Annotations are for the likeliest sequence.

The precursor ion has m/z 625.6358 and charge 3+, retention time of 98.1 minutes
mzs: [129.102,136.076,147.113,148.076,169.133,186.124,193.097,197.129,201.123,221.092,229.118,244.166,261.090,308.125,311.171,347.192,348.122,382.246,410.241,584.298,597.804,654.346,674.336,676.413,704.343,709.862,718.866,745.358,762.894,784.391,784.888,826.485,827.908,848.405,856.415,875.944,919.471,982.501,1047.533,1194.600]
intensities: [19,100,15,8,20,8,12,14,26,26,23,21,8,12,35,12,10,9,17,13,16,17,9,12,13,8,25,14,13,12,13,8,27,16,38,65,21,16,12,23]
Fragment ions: 147.113 (y1 +K) | 347.192 (y3 +AE) | 704.343 (y6 +LED) | 919.471 (y8 +SK) | 1047.533 (y9 +Q) | 1194.600 (y10 +F) | 597.804 (y10^2) | 654.346 (y11^2 +I) | 718.866 (y12^2 +E) | 784.391 (y13^2 +M) | 827.908 (y14^2 +S) | 856.415 (y15^2 +G) | 221.092 (b2 +YG) | 308.125 (b3 +S) | 129.102 (y1-18) | 709.862 (y12-18^2) | 193.097 (a2) | 261.090 (int ME) | 348.122 (int SME) | 136.076 (imm(Y)) | 784.888 (y13^2 isotope)
Ranking:
1) YGSMEIFQSKLEDAEK, probability 99%
Formula: C82H127N19O29S
Precursor error: +4.7 ppm
Protein match: CWF19-like protein 2 (CWF19L2, Q2TBE0)
Organism: Homo sapiens
Neutral mass: 1873.886 Da
Residues the ladder does not order: S9-K10, L11-D13, A14-E15

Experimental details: Origin (species): Homo sapiens. Experimental condition: strain: HEK293T; material: cells. Digestion: trypsin. Tandem mass spectra were obtained by HCD.